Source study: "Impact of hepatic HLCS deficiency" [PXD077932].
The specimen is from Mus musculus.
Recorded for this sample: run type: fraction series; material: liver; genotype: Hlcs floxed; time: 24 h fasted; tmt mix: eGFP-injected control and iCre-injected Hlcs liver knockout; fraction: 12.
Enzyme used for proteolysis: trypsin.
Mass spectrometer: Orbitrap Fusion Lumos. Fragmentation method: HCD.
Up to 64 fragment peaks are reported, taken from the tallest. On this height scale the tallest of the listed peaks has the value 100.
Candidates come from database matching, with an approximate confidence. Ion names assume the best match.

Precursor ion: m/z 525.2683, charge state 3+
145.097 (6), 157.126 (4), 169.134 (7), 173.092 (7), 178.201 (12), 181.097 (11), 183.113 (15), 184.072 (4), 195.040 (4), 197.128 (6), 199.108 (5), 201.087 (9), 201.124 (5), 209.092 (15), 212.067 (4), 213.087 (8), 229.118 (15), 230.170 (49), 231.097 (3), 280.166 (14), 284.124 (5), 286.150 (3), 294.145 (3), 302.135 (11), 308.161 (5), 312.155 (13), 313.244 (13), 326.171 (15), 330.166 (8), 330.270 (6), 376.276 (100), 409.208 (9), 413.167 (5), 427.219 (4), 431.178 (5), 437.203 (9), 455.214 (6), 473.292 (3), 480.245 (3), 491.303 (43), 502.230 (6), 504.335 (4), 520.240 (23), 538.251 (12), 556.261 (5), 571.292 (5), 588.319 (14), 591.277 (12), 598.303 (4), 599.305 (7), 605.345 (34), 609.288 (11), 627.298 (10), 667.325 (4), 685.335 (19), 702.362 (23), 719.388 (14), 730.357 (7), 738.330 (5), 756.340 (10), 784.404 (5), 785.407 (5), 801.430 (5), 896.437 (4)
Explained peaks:
376.28,y1
491.30,y2
605.35,y3
719.39,y4
326.17,b3
455.21,b4
556.26,b5
627.30,b6
756.34,b7
473.29,y2-H2O
588.32,y3-NH3
702.36,y4-NH3
801.43,y5-NH3
209.09,b2-H2O
308.16,b3-H2O
437.20,b4-H2O
538.25,b5-H2O
609.29,b6-H2O
738.33,b7-H2O
199.11,a2
427.22,a4
599.31,a6
145.10,int(TA-CO)
169.13,int(PV-CO)
173.09,int(TA)
197.13,int(PV)
201.09,int(AE)
201.12,int(VE-CO)
213.09,int(ET-H2O)
229.12,int(VE)
231.10,int(ET)
284.12,int(ETA-H2O)
302.14,int(ETA)
312.16,int(VET-H2O)
330.17,int(VET)
431.18,int(ETAE)
230.17,cleaved tag
ID: EPVETAEVNNDK[+229.1629] [99%]
Calculated monoisotopic mass: 1572.7834 Da
Explained intensity: 71%
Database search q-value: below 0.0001
Protein match: Anamorsin (Ciapin1, Q8WTY4)
Taxon: Mus musculus
Observed mass: 1572.783 Da
Order taken from the database: E1-V3